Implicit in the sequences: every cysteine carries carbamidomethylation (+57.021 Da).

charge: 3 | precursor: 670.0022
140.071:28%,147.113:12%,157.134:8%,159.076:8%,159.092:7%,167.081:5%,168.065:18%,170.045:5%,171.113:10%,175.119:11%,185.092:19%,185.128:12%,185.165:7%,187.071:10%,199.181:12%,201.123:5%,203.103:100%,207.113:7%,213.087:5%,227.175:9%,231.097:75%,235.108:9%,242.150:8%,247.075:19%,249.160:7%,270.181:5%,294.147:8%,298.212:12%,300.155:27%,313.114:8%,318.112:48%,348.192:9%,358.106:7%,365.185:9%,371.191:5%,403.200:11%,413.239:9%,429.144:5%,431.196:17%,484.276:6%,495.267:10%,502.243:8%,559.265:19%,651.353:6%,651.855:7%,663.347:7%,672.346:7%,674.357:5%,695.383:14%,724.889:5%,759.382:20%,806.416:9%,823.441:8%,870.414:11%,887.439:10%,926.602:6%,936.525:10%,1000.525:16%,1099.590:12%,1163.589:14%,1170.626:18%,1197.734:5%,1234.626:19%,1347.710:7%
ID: TEMDALIAYLQSLGHAM(+15.99)K
ID confidence: very high
Modifications: oxidation on M17 | Molecular formula: C87H142N22O28S2 | Calculated monoisotopic mass: 2006.9805 Da | Precursor error: +2.1 ppm | Intensity explained: 77% | Cleavages seen: 13 of 17 | Source protein: Mono-heme cytochrome c (fixO, B6ELT1) | Observed mass: 2006.985 Da
Marked peaks: 147.11: y1; 157.13: internal AL-CO; 159.08: internal DA-CO; 171.11: internal LG; 185.13: internal AL; 187.07: internal DA; 199.18: internal LI-CO; 201.12: internal SL; 203.10: a2; 207.11: internal AY-CO; 213.09: b2-H2O; 227.18: internal LI; 231.10: b2; 235.11: internal AY; 242.15: internal LQ; 247.08: internal MD; 294.15: y2; 298.21: internal ALI; 300.16: internal DAL; 318.11: internal MDA; 348.19: internal IAY; 365.19: y3; 371.19: y7-H2O 2+; 413.24: internal DALI; 431.20: internal MDAL; 495.27: y5-CH4SO; 502.24: y4; 559.27: y5; 672.35: y6; 674.36: y12 2+; 695.38: y7-CH4SO; 759.38: y7; 823.44: y8-CH4SO; 870.41: y8-NH3; 887.44: y8; 936.53: y9-CH4SO; 1000.53: y9; 1099.59: y10-CH4SO; 1163.59: y10; 1170.63: y11-CH4SO; 1234.63: y11; 1347.71: y12

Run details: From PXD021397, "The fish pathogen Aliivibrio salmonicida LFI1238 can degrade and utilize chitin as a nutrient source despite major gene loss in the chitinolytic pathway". The analysed material came from Aliivibrio salmonicida LFI1238. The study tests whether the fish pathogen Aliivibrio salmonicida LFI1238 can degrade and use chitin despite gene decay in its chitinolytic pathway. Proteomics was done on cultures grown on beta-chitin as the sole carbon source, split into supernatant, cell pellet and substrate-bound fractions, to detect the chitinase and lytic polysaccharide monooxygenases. Conditions of this sample: strain: LFI1238; medium: minimal medium with 1% beta-chitin as sole carbon source; time: mid-exponential phase. Cleaved with trypsin. Fragmentation was carried out by HCD, with Q Exactive as the instrument.